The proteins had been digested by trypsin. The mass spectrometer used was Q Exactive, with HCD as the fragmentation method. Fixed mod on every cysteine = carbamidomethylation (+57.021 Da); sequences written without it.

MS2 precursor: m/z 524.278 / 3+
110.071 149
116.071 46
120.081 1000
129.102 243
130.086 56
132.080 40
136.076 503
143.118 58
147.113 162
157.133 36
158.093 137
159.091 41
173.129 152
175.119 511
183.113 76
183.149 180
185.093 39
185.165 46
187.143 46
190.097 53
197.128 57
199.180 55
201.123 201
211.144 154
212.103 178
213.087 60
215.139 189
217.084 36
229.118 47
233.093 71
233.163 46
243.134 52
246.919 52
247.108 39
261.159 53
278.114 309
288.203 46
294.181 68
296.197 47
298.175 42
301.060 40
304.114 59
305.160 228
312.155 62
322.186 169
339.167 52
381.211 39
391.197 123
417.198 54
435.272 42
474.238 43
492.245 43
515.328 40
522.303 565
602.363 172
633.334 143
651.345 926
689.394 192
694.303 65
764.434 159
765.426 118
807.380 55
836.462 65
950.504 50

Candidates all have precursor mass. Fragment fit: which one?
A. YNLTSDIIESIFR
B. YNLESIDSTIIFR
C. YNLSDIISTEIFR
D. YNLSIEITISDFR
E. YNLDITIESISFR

A

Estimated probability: 99%
Identified fragments: 175.119 = y1 | 322.186 = y2 | 435.272 = y3 | 522.303 = y4 | 651.345 = y5 | 764.434 = y6 | 278.114 = b2 | 391.197 = b3 | 492.245 = b4 | 694.303 = b6 | 807.380 = b7 | 158.093 = y1-NH3 | 305.160 = y2-NH3 | 633.334 = y5-H2O | 474.238 = b4-H2O | 173.129 = internal-SI-CO | 183.113 = internal-SI-H2O | 187.143 = internal-LT-CO | 197.128 = internal-LT-H2O | 201.123 = internal-SI | 215.139 = internal-LT | 217.084 = internal-ES | 229.118 = internal-DI | 233.163 = internal-IF-CO | 243.134 = internal-IE | 261.159 = internal-IF | 304.114 = internal-TSD | 417.198 = internal-LTSD | 120.081 = imm F | 136.076 = imm Y